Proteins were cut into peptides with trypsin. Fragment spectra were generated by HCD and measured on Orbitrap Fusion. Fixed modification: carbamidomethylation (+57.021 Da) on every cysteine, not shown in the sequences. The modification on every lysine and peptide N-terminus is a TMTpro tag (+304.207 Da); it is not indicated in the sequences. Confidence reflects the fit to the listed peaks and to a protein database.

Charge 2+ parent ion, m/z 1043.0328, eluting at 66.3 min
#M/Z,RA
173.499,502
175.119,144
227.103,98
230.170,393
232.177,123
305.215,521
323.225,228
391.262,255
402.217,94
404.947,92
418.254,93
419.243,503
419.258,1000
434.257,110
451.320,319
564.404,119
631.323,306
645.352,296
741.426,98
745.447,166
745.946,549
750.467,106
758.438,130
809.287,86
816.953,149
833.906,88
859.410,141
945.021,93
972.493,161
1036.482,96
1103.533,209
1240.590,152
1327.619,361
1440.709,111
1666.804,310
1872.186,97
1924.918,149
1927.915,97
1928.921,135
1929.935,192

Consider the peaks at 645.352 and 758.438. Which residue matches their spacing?
Subtraction gives 113.086, which matches the residue mass of leucine or isoleucine (L/I) (113.084).

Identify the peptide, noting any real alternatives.
NPEISHMLNNPDIMR
Estimated probability: 99%

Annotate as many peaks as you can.
y1 at 175.12, internal PE at 227.10, intact tag at 305.22, a1 at 391.26, y3-NH3 at 402.22, y3 at 419.24, b1 at 419.26, y5 at 631.32, b3 at 645.35, b4 at 758.44, b12 2+ at 833.91, y7 at 859.41, y8 at 972.49, y9 at 1103.53, y10 at 1240.59, y11 at 1327.62, y12 at 1440.71, b12 at 1666.80

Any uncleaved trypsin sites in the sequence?
Missed sites: 0.

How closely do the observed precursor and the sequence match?
The m/z calculates to 1043.0307, so the error is +2.1 ppm.